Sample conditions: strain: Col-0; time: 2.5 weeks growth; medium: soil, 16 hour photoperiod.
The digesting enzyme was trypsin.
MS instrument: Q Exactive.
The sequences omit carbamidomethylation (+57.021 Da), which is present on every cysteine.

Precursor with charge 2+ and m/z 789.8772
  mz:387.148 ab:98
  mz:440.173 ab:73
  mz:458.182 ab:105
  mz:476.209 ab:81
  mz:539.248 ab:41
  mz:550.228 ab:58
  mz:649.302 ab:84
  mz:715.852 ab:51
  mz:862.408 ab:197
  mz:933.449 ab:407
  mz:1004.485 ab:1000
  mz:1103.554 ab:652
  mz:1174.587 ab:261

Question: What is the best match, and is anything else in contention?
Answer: SDTTAVAANVVMDER
Estimated probability: 99%

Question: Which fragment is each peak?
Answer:
- b4-H2O, 387.148
- b5-H2O, 458.182
- y4, 550.228
- y5, 649.302
- y7, 862.408
- y8, 933.449
- y9, 1004.485
- y10, 1103.554
- y11, 1174.587